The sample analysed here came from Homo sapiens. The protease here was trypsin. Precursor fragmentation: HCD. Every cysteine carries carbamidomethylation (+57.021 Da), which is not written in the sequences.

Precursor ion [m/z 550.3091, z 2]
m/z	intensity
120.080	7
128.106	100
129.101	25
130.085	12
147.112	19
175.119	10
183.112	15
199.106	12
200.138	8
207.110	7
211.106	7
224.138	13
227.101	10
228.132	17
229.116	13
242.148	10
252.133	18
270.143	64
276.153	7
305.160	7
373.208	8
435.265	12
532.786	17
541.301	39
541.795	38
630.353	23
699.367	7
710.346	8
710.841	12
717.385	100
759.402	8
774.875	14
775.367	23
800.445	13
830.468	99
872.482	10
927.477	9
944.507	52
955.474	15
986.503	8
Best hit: (+42.01)-LNLSTRPEK
Probability correct: 0.99
Also possible: none close
PTMs: acetylation on the N-terminus | Monoisotopic mass: 1098.6033 Da | Error: +0.3 ppm | Share of listed intensity explained: 76% | Cleavages seen: 7 of 8 | From protein: Threonine--tRNA ligase 1, cytoplasmic (TARS1, P26639) | Measured neutral mass: 1098.604 Da | Residues whose order the peaks leave open: T5-R6
Labelled peaks:
| m/z | ion |
|---|---|
| 128.106 | a1 |
| 129.101 | y1-H2O |
| 130.085 | y1-NH3 |
| 147.112 | y1 |
| 199.106 | int. PE-CO |
| 200.138 | int. NL-CO |
| 227.101 | int. PE |
| 228.132 | int. NL |
| 242.148 | a2 |
| 252.133 | b2-H2O |
| 270.143 | b2 |
| 276.153 | y2 |
| 373.208 | y3 |
| 541.301 | parent-H2O++ |
| 541.795 | parent-NH3++ |
| 630.353 | y5 |
| 699.367 | y6-H2O |
| 717.385 | y6 |
| 830.468 | y7 |
| 927.477 | y8-NH3 |
| 944.507 | y8 |